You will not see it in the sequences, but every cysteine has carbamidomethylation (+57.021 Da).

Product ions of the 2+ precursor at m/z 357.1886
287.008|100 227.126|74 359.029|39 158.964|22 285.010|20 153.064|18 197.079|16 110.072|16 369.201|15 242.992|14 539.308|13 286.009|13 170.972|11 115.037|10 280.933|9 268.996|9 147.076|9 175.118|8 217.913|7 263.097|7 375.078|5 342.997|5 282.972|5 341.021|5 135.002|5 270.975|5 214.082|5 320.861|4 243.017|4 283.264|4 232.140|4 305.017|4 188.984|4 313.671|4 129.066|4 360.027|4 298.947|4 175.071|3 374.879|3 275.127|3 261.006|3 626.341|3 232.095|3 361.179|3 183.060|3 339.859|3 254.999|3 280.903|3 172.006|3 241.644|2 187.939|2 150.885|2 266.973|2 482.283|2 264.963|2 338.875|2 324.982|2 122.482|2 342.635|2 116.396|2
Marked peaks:
175.12: y(1) +R
369.20: y(3) +GH
482.28: y(4) +L
241.64: y(4)(2+)
539.31: y(5) +G
626.34: y(6) +S
313.67: y(6)(2+)
175.07: b(2) +SS
232.10: b(3) +G
214.08: b(3)-H2O
147.08: a(2)
110.07: imm H
Leading candidate: SSGLGHR (moderate)
Measured neutral mass: 712.363 Da

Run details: The biological material was derived from Homo sapiens. The digestion used trypsin. Acquisition details: instrument Q Exactive, fragmentation HCD.